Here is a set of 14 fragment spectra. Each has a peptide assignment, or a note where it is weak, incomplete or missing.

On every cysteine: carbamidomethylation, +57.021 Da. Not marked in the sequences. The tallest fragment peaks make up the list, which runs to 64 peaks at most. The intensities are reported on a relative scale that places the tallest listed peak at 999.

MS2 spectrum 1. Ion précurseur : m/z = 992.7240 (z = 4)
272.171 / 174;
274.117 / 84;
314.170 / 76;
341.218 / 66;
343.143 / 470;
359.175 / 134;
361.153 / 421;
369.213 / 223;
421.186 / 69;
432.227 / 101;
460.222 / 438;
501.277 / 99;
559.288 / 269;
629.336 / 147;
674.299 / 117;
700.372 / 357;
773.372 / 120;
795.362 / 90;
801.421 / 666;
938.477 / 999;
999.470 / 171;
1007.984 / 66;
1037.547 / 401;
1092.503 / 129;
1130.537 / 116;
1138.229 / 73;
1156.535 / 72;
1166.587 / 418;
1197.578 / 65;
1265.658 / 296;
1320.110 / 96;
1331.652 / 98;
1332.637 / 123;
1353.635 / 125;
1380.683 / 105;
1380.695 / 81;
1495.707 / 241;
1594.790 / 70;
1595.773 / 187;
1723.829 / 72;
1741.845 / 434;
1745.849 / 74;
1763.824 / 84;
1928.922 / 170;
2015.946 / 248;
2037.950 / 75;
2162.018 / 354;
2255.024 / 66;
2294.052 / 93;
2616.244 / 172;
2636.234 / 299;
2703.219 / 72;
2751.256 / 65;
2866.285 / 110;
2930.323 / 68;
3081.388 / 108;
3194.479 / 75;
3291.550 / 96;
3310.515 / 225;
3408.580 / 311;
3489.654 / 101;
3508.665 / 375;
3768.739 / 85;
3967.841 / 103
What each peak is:
| m/z | ion |
|---|---|
| 272.171 | y2 |
| 274.117 | internal-SW |
| 314.170 | internal-VVD |
| 343.143 | b3-H2O |
| 359.175 | internal-CVV |
| 361.153 | b3 |
| 421.186 | internal-FSW |
| 432.227 | a4 |
| 460.222 | b4 |
| 501.277 | y4 |
| 559.288 | b5 |
| 629.336 | y5 |
| 700.372 | y6 |
| 801.421 | y7 |
| 938.477 | y8 |
| 999.470 | y17-NH3²⁺ |
| 1007.984 | y17²⁺ |
| 1037.547 | y9 |
| 1156.535 | b30³⁺ |
| 1166.587 | y10 |
| 1265.658 | y11 |
| 1353.635 | b12 |
| 1380.683 | y12 |
| 1495.707 | y13 |
| 1594.790 | y14 |
| 1723.829 | y15-H2O |
| 1741.845 | y15 |
| 2162.018 | y18 |
| 2703.219 | b23 |
| 3310.515 | y28 |
| 3508.665 | y30 |
Proposed sequence: VTCVVVDISKDDPEVQFSWFVDDVEVHTAQTQPR, carrying a sodium ion in place of a proton (+21.982 Da) at an undetermined site
Confidence: very likely, 90%

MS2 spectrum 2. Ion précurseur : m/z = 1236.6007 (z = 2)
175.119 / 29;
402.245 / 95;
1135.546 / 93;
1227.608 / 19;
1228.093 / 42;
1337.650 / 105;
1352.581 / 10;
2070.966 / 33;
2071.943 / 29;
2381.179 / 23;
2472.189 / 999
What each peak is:
| m/z | ion |
|---|---|
| 175.119 | y1 |
| 402.245 | y3 |
| 1135.546 | y10 |
| 1228.093 | precursor-NH3²⁺ |
| 1337.650 | b12 |
| 1352.581 | y12-NH3 |
| 2070.966 | b19 |
| 2472.189 | precursor |
Proposed sequence: LIAQACVSIFPDSGNFNVDNIR + a sodium ion in place of a proton (+21.982 Da) (site open)
Confidence: toss-up, 40%

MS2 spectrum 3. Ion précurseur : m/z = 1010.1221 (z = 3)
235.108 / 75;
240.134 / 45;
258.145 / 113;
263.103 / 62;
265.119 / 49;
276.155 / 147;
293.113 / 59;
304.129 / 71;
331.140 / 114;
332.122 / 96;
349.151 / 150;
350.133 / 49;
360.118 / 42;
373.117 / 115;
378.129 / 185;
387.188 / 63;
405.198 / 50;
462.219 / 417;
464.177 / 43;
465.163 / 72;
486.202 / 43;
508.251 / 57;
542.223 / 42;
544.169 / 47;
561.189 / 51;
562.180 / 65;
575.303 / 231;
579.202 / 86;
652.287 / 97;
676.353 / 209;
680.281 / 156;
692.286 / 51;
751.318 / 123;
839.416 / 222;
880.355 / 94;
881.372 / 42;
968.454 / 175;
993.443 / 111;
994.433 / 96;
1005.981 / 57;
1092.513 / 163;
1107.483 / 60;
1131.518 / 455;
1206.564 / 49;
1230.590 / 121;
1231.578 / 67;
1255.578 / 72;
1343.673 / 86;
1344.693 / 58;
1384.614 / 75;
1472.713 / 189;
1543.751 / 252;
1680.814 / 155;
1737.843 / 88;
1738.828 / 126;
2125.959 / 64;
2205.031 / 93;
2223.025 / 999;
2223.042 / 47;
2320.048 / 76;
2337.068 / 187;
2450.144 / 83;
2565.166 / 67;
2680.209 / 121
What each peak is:
| m/z | ion |
|---|---|
| 235.108 | internal-SF |
| 258.145 | y2-H2O |
| 263.103 | internal-FD |
| 265.119 | internal-YT |
| 276.155 | y2 |
| 293.113 | internal-YE |
| 331.140 | b3-H2O |
| 332.122 | b3-NH3 |
| 349.151 | b3 |
| 350.133 | internal-SFD |
| 373.117 | internal-PDC |
| 378.129 | internal-FDD |
| 387.188 | y3-H2O |
| 405.198 | y3 |
| 462.219 | y4 |
| 464.177 | b4 |
| 465.163 | internal-SFDD |
| 486.202 | internal-PDCL |
| 561.189 | b5-H2O |
| 562.180 | b5-NH3 |
| 575.303 | y5 |
| 579.202 | b5 |
| 676.353 | y6 |
| 680.281 | internal-PDCLGH |
| 692.286 | b6 |
| 839.416 | y7 |
| 968.454 | y8 |
| 1005.981 | y17²⁺ |
| 1131.518 | y9 |
| 1230.590 | y10 |
| 1343.673 | y11 |
| 1472.713 | y12 |
| 1543.751 | y13 |
| 1680.814 | y14 |
| 1737.843 | y15 |
| 2125.959 | y18 |
| 2205.031 | y19-H2O |
| 2223.025 | y19 |
| 2320.048 | y20-NH3 |
| 2337.068 | y20 |
| 2450.144 | y21 |
| 2565.166 | y22 |
| 2680.209 | y23 |
Proposed sequence: NSFDDLNPDCLGHAELVYEYTLGEEK
Confidence: near certain, 99%
Precursor error: +0.0 ppm
Explained intensity: 80%
Protein's organism: Mus musculus

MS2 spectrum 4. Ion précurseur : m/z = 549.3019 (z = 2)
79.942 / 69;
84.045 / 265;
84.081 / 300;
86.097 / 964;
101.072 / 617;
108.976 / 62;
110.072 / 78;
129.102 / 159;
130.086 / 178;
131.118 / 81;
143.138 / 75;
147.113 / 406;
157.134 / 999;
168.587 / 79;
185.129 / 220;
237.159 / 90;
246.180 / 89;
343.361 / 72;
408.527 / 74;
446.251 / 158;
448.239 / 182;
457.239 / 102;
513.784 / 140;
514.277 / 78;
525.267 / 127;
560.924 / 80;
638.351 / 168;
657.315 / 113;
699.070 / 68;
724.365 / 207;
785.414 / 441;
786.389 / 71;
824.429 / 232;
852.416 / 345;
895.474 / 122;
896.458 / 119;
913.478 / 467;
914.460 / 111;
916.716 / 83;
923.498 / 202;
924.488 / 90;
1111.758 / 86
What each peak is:
| m/z | ion |
|---|---|
| 84.045 | Q-NH3 immonium |
| 84.081 | K-NH3 immonium |
| 86.097 | L/I immonium |
| 101.072 | Q immonium |
| 129.102 | y1-H2O |
| 130.086 | y1-NH3 |
| 147.113 | y1 |
| 157.134 | a2 |
| 185.129 | b2 |
| 246.180 | y2 |
| 448.239 | y7-H2O²⁺ |
| 457.239 | y7²⁺ |
| 513.784 | y8²⁺ |
| 525.267 | y4 |
| 638.351 | y5 |
| 724.365 | b6 |
| 785.414 | y6 |
| 824.429 | a7 |
| 852.416 | b7 |
| 895.474 | y7-H2O |
| 896.458 | y7-NH3 |
| 913.478 | y7 |
Proposed sequence: ALQFLEQVK + a sodium ion in place of a proton (+21.982 Da) (site open)
Confidence: very likely, 90%
Protein's organism: Mus musculus

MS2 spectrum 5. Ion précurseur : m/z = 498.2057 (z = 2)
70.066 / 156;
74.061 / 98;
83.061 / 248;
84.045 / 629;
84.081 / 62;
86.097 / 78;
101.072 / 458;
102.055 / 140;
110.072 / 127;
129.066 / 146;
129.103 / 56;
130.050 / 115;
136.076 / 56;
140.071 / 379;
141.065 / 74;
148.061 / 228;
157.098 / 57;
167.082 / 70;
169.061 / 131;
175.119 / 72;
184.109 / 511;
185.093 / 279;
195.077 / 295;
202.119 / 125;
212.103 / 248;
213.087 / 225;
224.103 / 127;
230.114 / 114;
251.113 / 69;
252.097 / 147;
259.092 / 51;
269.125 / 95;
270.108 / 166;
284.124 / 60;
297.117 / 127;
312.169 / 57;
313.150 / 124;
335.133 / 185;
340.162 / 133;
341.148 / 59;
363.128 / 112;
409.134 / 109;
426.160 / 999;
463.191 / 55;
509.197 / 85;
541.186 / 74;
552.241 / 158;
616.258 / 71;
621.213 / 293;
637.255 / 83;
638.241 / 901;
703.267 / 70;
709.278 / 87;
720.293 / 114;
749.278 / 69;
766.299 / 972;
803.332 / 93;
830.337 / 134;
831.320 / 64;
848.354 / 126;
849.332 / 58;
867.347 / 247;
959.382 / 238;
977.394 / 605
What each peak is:
| m/z | ion |
|---|---|
| 70.066 | P immonium |
| 74.061 | T immonium |
| 84.045 | E-H2O immonium |
| 101.072 | a1 |
| 102.055 | E immonium |
| 129.066 | internal-GA |
| 130.050 | y1-H2O |
| 148.061 | y1 |
| 202.119 | a2 |
| 212.103 | b2-H2O |
| 213.087 | b2-NH3 |
| 230.114 | b2 |
| 259.092 | y2-NH3 |
| 269.125 | b3-H2O |
| 270.108 | b3-NH3 |
| 340.162 | b4-H2O |
| 341.148 | b4-NH3 |
| 363.128 | internal-GAPD[Cation:Na] |
| 541.186 | y5 |
| 621.213 | y6-NH3 |
| 638.241 | y6 |
| 703.267 | b8-NH3 |
| 709.278 | y7 |
| 720.293 | b8 |
| 749.278 | y8-NH3 |
| 766.299 | y8 |
| 830.337 | b9-H2O |
| 831.320 | b9-NH3 |
| 848.354 | b9 |
| 849.332 | y9-H2O |
| 867.347 | y9 |
Proposed sequence: QTGAPDAGQE and a sodium ion in place of a proton (+21.982 Da), position not fixed by the fragments
Confidence: very likely, 90%
Protein's organism: Mus musculus

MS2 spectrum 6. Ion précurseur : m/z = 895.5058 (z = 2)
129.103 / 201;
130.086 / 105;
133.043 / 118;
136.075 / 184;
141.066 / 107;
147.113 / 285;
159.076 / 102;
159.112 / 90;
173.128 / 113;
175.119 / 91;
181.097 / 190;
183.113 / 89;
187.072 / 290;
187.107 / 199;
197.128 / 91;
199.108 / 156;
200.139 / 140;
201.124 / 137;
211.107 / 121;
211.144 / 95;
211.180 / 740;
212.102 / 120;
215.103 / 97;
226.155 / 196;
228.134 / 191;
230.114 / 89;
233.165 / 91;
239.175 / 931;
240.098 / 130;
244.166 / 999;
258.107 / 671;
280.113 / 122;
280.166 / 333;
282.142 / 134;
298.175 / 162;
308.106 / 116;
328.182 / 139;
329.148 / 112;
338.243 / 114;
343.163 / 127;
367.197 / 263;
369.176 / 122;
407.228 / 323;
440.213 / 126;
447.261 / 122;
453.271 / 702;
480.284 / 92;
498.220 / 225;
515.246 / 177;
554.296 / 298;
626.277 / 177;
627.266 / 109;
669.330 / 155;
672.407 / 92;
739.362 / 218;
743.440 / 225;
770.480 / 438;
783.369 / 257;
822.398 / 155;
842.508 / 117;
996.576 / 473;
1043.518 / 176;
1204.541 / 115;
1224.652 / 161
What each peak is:
| m/z | ion |
|---|---|
| 129.103 | y1-H2O |
| 130.086 | y1-NH3 |
| 147.113 | y1 |
| 200.139 | y2-H2O |
| 201.124 | y2-NH3 |
| 211.180 | a2 |
| 239.175 | b2 |
| 338.243 | b3 |
| 343.163 | internal-DIN |
| 447.261 | y4 |
| 453.271 | b4 |
| 770.480 | y7 |
| 996.576 | y9 |
| 1224.652 | y11 |
Proposed sequence: [Delta:H(2)C(2)]-VLVDINNPEPLIQTAK
Confidence: very likely, 90%
Precursor error: -0.8 ppm
Explained intensity: 34%
Protein's organism: Mus musculus

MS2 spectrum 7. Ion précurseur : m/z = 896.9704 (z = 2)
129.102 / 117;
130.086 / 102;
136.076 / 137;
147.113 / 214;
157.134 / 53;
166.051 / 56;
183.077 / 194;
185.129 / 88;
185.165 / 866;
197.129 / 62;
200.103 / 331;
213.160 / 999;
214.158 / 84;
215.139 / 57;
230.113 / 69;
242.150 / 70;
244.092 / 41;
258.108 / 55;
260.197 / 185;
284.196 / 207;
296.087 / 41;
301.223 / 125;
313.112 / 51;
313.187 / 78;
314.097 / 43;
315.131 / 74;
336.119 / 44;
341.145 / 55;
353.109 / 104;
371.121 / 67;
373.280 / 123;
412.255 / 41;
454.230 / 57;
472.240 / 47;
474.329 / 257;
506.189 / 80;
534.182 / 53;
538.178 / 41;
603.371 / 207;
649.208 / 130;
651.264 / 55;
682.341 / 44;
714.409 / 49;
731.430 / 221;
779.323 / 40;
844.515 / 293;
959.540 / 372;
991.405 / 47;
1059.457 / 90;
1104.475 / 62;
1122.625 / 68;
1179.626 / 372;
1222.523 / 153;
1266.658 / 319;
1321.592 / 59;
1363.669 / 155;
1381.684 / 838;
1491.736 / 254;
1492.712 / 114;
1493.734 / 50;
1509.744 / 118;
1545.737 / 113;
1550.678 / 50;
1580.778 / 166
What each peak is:
| m/z | ion |
|---|---|
| 129.102 | y1-H2O |
| 130.086 | y1-NH3 |
| 136.076 | Y immonium |
| 147.113 | y1 |
| 157.134 | internal-LA-CO |
| 185.129 | internal-LA |
| 185.165 | a2 |
| 197.129 | internal-TL-H2O |
| 200.103 | internal-AQ |
| 213.160 | b2 |
| 215.139 | internal-TL |
| 230.113 | internal-QE-CO |
| 242.150 | internal-LQ |
| 244.092 | internal-QN[Deamidated] |
| 258.108 | internal-QE |
| 260.197 | y2 |
| 284.196 | b3 |
| 313.187 | internal-LAQ |
| 315.131 | internal-AQN[Deamidated] |
| 336.119 | internal-GYD |
| 373.280 | y3 |
| 412.255 | b4 |
| 472.240 | internal-LQET |
| 474.329 | y4 |
| 603.371 | y5 |
| 682.341 | y12-H2O²⁺ |
| 714.409 | y6-NH3 |
| 731.430 | y6 |
| 844.515 | y7 |
| 959.540 | y8 |
| 1179.626 | y10 |
| 1266.658 | y11 |
| 1363.669 | y12-H2O |
| 1381.684 | y12 |
| 1491.736 | y13-H2O |
| 1492.712 | y13-NH3 |
| 1509.744 | y13 |
| 1580.778 | y14 |
Proposed sequence: VLAQN[Deamidated]SGYDLQETLIK
Confidence: near certain, 99%
Precursor error: +0.4 ppm
Explained intensity: 80%
Protein's organism: Mus musculus

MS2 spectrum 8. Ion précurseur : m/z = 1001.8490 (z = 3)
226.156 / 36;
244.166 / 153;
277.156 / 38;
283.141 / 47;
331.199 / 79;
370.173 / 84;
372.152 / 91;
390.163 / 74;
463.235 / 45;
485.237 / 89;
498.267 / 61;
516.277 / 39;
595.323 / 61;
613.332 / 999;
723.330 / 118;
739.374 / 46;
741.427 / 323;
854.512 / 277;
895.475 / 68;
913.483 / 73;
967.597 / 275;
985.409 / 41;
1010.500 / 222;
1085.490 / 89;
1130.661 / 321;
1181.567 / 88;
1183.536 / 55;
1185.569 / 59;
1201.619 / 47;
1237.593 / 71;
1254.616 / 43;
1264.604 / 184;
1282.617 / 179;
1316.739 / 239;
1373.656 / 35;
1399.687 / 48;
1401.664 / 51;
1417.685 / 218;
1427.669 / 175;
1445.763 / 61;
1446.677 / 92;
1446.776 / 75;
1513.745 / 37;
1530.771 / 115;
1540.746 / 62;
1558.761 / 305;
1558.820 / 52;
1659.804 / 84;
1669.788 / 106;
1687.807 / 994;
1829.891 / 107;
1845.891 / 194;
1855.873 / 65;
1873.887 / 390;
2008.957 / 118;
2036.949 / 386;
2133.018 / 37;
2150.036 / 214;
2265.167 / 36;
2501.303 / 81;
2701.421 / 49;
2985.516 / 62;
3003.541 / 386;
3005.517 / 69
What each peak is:
| m/z | ion |
|---|---|
| 226.156 | y2-H2O |
| 244.166 | y2 |
| 283.141 | internal-PGQ |
| 331.199 | y3 |
| 370.173 | internal-PGQS |
| 372.152 | b4-H2O |
| 390.163 | b4 |
| 463.235 | internal-WYL |
| 485.237 | b5-H2O |
| 498.267 | y5-H2O |
| 516.277 | y5 |
| 595.323 | y6-H2O |
| 613.332 | y6 |
| 741.427 | y7 |
| 1185.569 | b20-H2O²⁺ |
| 1264.604 | b12 |
| 1399.687 | a13 |
| 1427.669 | b13 |
| 1540.746 | b14 |
| 1669.788 | b15 |
| 1855.873 | b16 |
Proposed sequence: SSQSIVYINGNTYLEWYLQKPGQSPK at M+3
Confidence: very likely, 85%
Explained intensity: 31%
Protein's organism: Mus musculus

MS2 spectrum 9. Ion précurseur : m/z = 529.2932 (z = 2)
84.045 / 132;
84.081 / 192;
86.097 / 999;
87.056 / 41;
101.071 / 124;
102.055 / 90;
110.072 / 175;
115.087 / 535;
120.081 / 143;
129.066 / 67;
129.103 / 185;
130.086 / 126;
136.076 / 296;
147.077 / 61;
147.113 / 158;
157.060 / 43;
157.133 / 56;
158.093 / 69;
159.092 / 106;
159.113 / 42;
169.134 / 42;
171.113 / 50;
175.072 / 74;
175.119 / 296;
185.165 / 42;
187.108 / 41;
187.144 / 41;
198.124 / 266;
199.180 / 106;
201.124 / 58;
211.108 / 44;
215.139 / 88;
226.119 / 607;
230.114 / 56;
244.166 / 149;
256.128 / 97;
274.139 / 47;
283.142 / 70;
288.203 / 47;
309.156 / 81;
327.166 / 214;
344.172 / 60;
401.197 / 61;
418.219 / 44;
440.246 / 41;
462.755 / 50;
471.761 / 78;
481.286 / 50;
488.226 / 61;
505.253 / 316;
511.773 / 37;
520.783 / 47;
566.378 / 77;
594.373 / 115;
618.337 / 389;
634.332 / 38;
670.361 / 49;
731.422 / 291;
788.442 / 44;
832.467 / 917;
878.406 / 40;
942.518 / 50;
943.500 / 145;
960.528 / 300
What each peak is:
| m/z | ion |
|---|---|
| 84.045 | Q-NH3 immonium |
| 86.097 | L/I immonium |
| 101.071 | Q immonium |
| 158.093 | y1-NH3 |
| 159.092 | W immonium |
| 175.119 | y1 |
| 187.144 | internal-TI-CO |
| 198.124 | a2 |
| 201.124 | internal-IS |
| 215.139 | internal-TI |
| 226.119 | b2 |
| 230.114 | internal-QT |
| 309.156 | b3-H2O |
| 327.166 | b3 |
| 344.172 | y2-NH3 |
| 401.197 | y3-NH3 |
| 418.219 | y3 |
| 440.246 | b4 |
| 471.761 | y8-H2O²⁺ |
| 488.226 | y4-NH3 |
| 505.253 | y4 |
| 520.783 | precursor-NH3²⁺ |
| 618.337 | y5 |
| 731.422 | y6 |
| 832.467 | y7 |
| 942.518 | y8-H2O |
| 943.500 | y8-NH3 |
| 960.528 | y8 |
Proposed sequence: PQTIISGWR
Confidence: near certain, 99%
Precursor error: +0.2 ppm
Explained intensity: 63%
Protein's organism: Mus musculus

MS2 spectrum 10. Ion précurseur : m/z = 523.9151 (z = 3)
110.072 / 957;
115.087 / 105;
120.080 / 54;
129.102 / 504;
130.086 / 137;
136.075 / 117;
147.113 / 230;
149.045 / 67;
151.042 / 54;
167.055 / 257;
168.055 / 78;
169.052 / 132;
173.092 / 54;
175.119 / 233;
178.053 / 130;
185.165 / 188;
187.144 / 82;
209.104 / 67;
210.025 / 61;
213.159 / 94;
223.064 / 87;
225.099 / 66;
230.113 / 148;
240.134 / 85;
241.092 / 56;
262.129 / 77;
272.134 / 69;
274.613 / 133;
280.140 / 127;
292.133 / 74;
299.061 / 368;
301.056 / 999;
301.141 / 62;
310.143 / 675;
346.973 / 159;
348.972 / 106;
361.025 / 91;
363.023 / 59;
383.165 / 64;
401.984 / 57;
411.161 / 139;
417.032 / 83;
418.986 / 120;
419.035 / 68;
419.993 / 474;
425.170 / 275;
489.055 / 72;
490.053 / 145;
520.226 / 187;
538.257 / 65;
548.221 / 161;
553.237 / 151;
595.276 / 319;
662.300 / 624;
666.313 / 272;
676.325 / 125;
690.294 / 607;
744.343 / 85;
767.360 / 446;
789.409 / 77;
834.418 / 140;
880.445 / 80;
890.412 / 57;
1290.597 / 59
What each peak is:
| m/z | ion |
|---|---|
| 110.072 | H immonium |
| 115.087 | a2 |
| 129.102 | y1-H2O |
| 130.086 | y1-NH3 |
| 147.113 | y1 |
| 230.113 | internal-TAG |
| 262.129 | b3-H2O |
| 280.140 | b3 |
| 292.133 | y2-H2O |
| 310.143 | y2 |
| 411.161 | internal-HSEG |
| 425.170 | y3 |
| 538.257 | y4 |
| 553.237 | b6 |
| 595.276 | y5 |
| 662.300 | a7 |
| 666.313 | y6 |
| 690.294 | b7 |
| 767.360 | y7 |
| 880.445 | y8 |
| 1290.597 | y12 |
Proposed sequence: AAHSEGHITAGLDM[Dioxidation]K
Confidence: very likely, 90%
Precursor error: -1.2 ppm
Explained intensity: 51%
Protein's organism: Mus musculus

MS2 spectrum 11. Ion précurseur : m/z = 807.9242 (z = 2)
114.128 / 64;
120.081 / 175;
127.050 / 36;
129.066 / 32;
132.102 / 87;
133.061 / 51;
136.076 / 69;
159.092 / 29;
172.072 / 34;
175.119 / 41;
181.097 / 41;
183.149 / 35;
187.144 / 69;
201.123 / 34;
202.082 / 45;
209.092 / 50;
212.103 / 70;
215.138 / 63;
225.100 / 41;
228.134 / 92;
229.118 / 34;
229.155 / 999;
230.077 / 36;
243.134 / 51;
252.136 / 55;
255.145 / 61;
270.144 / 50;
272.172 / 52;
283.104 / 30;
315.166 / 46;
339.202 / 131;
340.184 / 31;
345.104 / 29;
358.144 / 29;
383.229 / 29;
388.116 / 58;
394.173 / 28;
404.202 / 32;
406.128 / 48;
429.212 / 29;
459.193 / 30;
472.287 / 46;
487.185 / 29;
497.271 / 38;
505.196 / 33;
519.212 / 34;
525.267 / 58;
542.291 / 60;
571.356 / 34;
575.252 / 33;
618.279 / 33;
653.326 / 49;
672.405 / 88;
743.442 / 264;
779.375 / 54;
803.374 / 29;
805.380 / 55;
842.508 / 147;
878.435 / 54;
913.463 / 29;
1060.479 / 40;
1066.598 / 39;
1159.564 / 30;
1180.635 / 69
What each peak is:
| m/z | ion |
|---|---|
| 132.102 | y1 |
| 228.134 | b3 |
| 229.155 | y2 |
| 315.166 | b4 |
| 339.202 | y3-H2O |
| 340.184 | y3-NH3 |
| 388.116 | internal-EEM[Oxidation]-H2O |
| 406.128 | internal-EEM[Oxidation] |
| 429.212 | b5 |
| 505.196 | internal-EEM[Oxidation]V |
| 519.212 | internal-LEEM[Oxidation] |
| 525.267 | b6-NH3 |
| 542.291 | b6 |
| 913.463 | b9 |
| 1159.564 | b11 |
Proposed sequence: GGISNILEEM[Oxidation]VVQPL
Confidence: near certain, 99%
Precursor error: +0.2 ppm
Explained intensity: 40%
Protein's organism: Mus musculus

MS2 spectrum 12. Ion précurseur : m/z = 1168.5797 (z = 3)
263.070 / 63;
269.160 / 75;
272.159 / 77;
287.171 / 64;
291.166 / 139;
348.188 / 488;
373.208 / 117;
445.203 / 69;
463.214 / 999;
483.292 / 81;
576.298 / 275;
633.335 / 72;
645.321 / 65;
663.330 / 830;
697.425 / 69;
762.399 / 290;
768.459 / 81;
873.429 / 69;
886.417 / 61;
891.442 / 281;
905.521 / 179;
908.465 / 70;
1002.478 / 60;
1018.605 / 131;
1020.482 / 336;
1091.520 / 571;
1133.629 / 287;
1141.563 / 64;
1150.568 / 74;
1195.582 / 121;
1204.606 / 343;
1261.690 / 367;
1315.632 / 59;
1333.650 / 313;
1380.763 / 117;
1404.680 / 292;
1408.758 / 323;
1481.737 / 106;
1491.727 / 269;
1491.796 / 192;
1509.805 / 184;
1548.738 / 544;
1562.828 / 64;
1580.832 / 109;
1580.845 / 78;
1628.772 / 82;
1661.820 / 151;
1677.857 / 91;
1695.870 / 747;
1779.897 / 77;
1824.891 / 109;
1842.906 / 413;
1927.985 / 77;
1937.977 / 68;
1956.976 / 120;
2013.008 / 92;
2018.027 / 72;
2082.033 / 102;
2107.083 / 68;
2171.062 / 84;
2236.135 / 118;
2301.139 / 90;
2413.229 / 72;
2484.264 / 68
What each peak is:
| m/z | ion |
|---|---|
| 263.070 | internal-DM[Oxidation] |
| 269.160 | internal-GTK-H2O |
| 272.159 | b3 |
| 287.171 | internal-GTK |
| 291.166 | y3 |
| 348.188 | y4 |
| 373.208 | b4 |
| 445.203 | y5-H2O |
| 463.214 | y5 |
| 483.292 | b5-H2O |
| 576.298 | y6 |
| 633.335 | internal-PVAHID |
| 645.321 | y7-H2O |
| 663.330 | y7 |
| 697.425 | b7 |
| 762.399 | y8 |
| 768.459 | b8 |
| 873.429 | y9-H2O |
| 891.442 | y9 |
| 905.521 | b9 |
| 1002.478 | y10-H2O |
| 1018.605 | b10 |
| 1020.482 | y10 |
| 1091.520 | y11 |
| 1133.629 | b11 |
| 1141.563 | b22-H2O²⁺ |
| 1150.568 | b22²⁺ |
| 1204.606 | y12 |
| 1261.690 | b12 |
| 1315.632 | y13-H2O |
| 1333.650 | y13 |
| 1380.763 | a13 |
| 1404.680 | y14 |
| 1408.758 | b13 |
| 1491.727 | y15 |
| 1491.796 | b14-H2O |
| 1509.805 | b14 |
| 1548.738 | y16 |
| 1562.828 | b15-H2O |
| 1580.845 | b15 |
| 1661.820 | y17 |
| 1677.857 | b16-H2O |
| 1695.870 | b16 |
| 1824.891 | b17-H2O |
| 1842.906 | b17 |
| 1937.977 | b18-H2O |
| 2013.008 | b19 |
| 2082.033 | b20-H2O |
| 2107.083 | b21-CH4SO |
| 2171.062 | b21 |
| 2236.135 | b22-CH4SO |
| 2484.264 | b24 |
Proposed sequence: TIGTKPVAHIDQFTADM[Oxidation]LGSAELAEEVSLN[Deamidated]GSGK
Confidence: near certain, 99%
Precursor error: +1.0 ppm
Explained intensity: 91%
Protein's organism: Mus musculus

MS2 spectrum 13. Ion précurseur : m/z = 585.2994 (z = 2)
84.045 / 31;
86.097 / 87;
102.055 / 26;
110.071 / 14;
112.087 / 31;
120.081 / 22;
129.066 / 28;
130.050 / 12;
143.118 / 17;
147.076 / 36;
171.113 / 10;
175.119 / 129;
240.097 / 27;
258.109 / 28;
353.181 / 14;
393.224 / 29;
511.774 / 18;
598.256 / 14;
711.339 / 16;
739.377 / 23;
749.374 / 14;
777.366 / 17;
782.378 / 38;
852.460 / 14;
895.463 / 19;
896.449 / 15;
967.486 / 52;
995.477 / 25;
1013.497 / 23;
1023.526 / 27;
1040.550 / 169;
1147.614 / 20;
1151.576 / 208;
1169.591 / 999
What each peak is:
| m/z | ion |
|---|---|
| 84.045 | E-H2O immonium |
| 86.097 | L/I immonium |
| 102.055 | a1 |
| 112.087 | R-NH3 immonium |
| 120.081 | F immonium |
| 175.119 | y1 |
| 240.097 | b2-H2O |
| 258.109 | b2 |
| 353.181 | b3-H2O |
| 393.224 | y3 |
| 511.774 | y9-H2O²⁺ |
| 598.256 | y5-NH3 |
| 711.339 | y6-NH3 |
| 777.366 | b7 |
| 782.378 | y7-NH3 |
| 895.463 | y8-NH3 |
| 967.486 | a9 |
| 995.477 | b9 |
| 1023.526 | y9-NH3 |
| 1040.550 | y9 |
| 1169.591 | precursor |
Proposed sequence: EQLAIAEFAR, carrying a sodium ion in place of a proton (+21.982 Da) at an undetermined site
Confidence: toss-up, 40%

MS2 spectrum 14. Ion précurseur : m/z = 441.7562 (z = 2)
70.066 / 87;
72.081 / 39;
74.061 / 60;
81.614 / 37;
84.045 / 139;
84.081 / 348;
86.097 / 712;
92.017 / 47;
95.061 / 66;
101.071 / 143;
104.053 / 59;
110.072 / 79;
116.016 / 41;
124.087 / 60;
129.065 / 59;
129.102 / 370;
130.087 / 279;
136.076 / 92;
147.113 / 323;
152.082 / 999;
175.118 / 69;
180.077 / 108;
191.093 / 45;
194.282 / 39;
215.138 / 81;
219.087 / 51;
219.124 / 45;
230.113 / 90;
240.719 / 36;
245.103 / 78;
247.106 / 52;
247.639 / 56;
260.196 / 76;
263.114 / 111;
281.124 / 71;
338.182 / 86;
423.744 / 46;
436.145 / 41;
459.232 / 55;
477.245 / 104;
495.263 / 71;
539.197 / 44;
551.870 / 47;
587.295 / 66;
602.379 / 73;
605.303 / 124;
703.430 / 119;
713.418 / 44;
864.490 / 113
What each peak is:
| m/z | ion |
|---|---|
| 74.061 | T immonium |
| 84.045 | Q-NH3 immonium |
| 84.081 | K-NH3 immonium |
| 86.097 | L/I immonium |
| 101.071 | Q immonium |
| 110.072 | H immonium |
| 129.102 | y1-H2O |
| 130.087 | y1-NH3 |
| 147.113 | y1 |
| 152.082 | a1 |
| 180.077 | b1 |
| 215.138 | internal-TL |
| 230.113 | internal-TQ |
| 260.196 | y2 |
| 263.114 | b2-H2O |
| 281.124 | b2 |
| 477.245 | b4-H2O |
| 602.379 | y5 |
| 605.303 | b5-H2O |
| 703.430 | y6 |
Proposed sequence: [Acetyl]-HTLTQIK
Confidence: very likely, 90%
Precursor error: +0.9 ppm
Explained intensity: 73%
Protein's organism: Mus musculus

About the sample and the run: This sample is of Mus musculus origin. The study identifies proteins that interact with PDCD5 in mouse testis. PDCD5 was immunoprecipitated from wild type mouse testis and the co-purified proteins were identified by LC-MS/MS. Digestion enzyme: trypsin. Which instrument? Q Exactive Plus. Fragment peaks have been charge-reduced to 1+ wherever their charge could be determined.